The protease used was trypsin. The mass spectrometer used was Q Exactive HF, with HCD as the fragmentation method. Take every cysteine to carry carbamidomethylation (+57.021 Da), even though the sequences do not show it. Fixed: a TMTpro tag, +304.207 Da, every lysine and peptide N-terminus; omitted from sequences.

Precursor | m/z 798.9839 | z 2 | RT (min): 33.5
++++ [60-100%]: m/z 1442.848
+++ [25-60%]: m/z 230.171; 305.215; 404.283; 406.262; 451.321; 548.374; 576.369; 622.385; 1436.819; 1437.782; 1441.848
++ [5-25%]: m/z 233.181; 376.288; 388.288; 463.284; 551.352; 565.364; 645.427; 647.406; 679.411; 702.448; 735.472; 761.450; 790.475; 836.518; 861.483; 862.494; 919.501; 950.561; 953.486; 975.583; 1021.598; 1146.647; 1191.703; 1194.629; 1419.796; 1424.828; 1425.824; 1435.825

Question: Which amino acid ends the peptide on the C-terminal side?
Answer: It is lysine (K).

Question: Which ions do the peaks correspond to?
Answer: 451.321 is y1 +K, 565.364 is y2 +N, 622.385 is y3 +G, 735.472 is y4 +L, 836.518 is y5 +T, 950.561 is y6 +N, 1021.598 is y7 +A, 1191.703 is y9 +GI, 406.262 is b1 +T, 463.284 is b2 +G, 576.369 is b3 +I, 647.406 is b4 +A, 761.450 is b5 +N, 862.494 is b6 +T, 975.583 is b7 +L, 1146.647 is b9 +GN, 548.374 is a3, 790.475 is prec-NH3^2, 305.215 is tag ion

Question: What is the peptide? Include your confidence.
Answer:
1. TGIANTLGNK 0.99

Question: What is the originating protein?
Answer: Phosphatidylinositol 3,4,5-trisphosphate 5-phosphatase 1 (INPP5D, Q92835), residues 512 to 521; number of other genes with the same peptide: 1.

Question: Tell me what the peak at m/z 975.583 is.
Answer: The ion observed at m/z 975.583 is b7. It represents the first 7 residues (TGIANTL), charge 1+.